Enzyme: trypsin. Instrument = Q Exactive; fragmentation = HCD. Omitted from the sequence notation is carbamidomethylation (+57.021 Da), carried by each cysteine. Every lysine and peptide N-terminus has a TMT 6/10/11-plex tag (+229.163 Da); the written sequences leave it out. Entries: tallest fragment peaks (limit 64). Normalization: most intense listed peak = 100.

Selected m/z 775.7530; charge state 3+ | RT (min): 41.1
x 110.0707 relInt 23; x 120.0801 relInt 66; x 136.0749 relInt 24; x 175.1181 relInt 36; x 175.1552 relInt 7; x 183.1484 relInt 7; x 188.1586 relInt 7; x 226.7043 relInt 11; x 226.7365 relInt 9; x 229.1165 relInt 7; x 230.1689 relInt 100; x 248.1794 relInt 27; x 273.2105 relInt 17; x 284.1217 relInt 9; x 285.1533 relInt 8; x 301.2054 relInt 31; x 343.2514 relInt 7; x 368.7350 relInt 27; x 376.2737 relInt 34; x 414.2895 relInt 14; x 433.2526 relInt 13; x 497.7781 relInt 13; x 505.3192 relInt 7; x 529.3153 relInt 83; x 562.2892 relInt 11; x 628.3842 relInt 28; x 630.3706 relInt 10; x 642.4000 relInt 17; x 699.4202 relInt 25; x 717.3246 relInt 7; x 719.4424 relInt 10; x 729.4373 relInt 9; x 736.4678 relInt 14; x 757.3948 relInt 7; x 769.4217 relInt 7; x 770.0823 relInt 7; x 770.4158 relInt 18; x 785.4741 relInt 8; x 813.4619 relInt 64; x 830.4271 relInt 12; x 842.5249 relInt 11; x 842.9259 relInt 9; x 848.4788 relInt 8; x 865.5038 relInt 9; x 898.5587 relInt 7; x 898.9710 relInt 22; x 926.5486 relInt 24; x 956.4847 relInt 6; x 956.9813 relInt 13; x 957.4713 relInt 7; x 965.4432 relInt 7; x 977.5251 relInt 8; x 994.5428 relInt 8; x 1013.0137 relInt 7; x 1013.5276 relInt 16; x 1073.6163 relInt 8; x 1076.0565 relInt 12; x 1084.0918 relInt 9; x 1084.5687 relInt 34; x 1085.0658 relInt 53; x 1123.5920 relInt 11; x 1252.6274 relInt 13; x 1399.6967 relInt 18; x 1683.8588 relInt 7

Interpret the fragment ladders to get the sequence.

Neutral precursor mass: 2324.237 Da, from m/z 775.7530 at charge 3+.

y ions: C-terminus first, starting mass water plus a proton (19.018):
y1 175.1181: +156.1003 = R
y 736.4678: +561.3497 = a gap of unknown composition
y 865.5038: +129.0360 = E
y 994.5428: +129.0390 = E
y 1123.5920: +129.0492 = E
y 1252.6274: +129.0354 = E
y 1399.6967: +147.0693 = F
y 1683.8588: +284.1621 = possibly Q + R
From the final y ion to the whole peptide (MH+): 641.39 = a gap of unknown composition

b series read N-terminus first; origin at a proton (1.007):
b1 301.2054: +300.1981 = A with the terminal +229.16
b2 414.2895: +113.0841 = L/I
b3 529.3153: +115.0258 = D
b4 642.4000: +113.0847 = L/I
b5 699.4202: +57.0202 = G
b6 813.4619: +114.0417 = N
b7 926.5486: +113.0867 = L/I
b8 1073.6163: +147.0677 = F

So far the sequence reads ALDLGNLFEEEE[561.3497 Da]R, with masses in place of the unread parts. L is written for L/I.

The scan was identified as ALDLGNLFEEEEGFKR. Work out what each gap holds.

GFK(tmt) accounts for the 561.3497 gap (calc. 561.348).
Total: 2324.242 Da calculated, 2324.237 Da from the precursor.

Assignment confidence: very high, 99%
Annotated peaks:
175.1181	y_1
736.4678	y_4
368.7350	y_4^2
865.5038	y_5
433.2526	y_5^2
994.5428	y_6
497.7781	y_6^2
1123.5920	y_7
562.2892	y_7^2
1252.6274	y_8
1399.6967	y_9
1683.8588	y_12
898.9710	y_13^2
956.4847	y_14^2
1013.0137	y_15^2
301.2054	b_1
414.2895	b_2
529.3153	b_3
642.4000	b_4
699.4202	b_5
813.4619	b_6
926.5486	b_7
1073.6163	b_8
1076.0565	b_15^2
719.4424	y_4-NH3
848.4788	y_5-NH3
977.5251	y_6-NH3
273.2105	a_1
785.4741	a_6
898.5587	a_7
770.0823	parent-NH3^3
229.1165	internal LD
285.1533	internal LGN
120.0801	imm. F
230.1689	intact tag
770.4158	parent-NH3^3+i
956.9813	y_14^2+i
957.4713	y_14^2+2i
1013.5276	y_15^2+i